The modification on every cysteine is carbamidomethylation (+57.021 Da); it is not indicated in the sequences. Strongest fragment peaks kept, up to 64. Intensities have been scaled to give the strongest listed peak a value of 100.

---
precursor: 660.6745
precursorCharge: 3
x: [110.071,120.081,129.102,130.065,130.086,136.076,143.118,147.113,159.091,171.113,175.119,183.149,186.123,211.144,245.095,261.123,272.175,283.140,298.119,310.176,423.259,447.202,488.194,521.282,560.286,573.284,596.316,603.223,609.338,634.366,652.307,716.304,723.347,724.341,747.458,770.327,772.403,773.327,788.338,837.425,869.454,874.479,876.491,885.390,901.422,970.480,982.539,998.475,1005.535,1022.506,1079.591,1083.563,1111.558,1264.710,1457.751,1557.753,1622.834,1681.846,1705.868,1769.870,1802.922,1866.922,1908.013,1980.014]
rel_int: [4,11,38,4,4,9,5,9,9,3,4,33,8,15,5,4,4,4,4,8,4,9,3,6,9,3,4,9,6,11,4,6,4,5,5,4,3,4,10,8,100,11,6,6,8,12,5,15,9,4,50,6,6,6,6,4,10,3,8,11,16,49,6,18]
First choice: LPM(+15.99)GWDGKPIPYWLYK
P(correct): 0.99
Modified residues: oxidation on M3; Chemical formula: C98H138N20O22S; Mass error: +0.1 ppm; Backbone bonds with an ion: 13 of 15; Measured neutral mass: 1979.002 Da; Residues the ladder does not order: G4-D6
Peaks accounted for:
mz,ion
129.10,y1-H2O
130.09,y1-NH3
136.08,imm. Y
147.11,y1
159.09,imm. W
183.15,a2
186.12,internal-GK
211.14,b2
245.10,internal-PM(+15.99)
261.12,internal-PY
310.18,y2
423.26,y3
447.20,internal-PYW
488.19,internal-PM(+15.99)GW
560.29,internal-IPYW
603.22,internal-PM(+15.99)GWD
609.34,y4
652.31,b6-CH4SO
716.30,b6
723.35,internal-PYWLY
772.40,y5
773.33,b7
837.43,b8-CH4SO
869.45,y6
901.42,b8
970.48,a9
982.54,y7
998.48,b9
1079.59,y8
1083.56,a10
1111.56,b10
1264.71,y10
1557.75,b13
1622.83,y13
1705.87,y14-CH4SO
1769.87,y14
1802.92,y15-CH4SO
1866.92,y15
1980.01,parent

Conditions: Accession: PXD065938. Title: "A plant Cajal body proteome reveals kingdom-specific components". Material from Nicotiana benthamiana was analysed. Sample conditions: material: leaf nuclear fractions and isolated Cajal bodies; extract: fluorescence-activated sorted nuclei and particles, crosslink reversed; method: label-free, Orbitrap Exploris 480, top20 HCD; pooled peak list. Digested with trypsin. These are deconvoluted peaks, so an ion of higher charge, the precursor included, can appear at its 1+ m/z.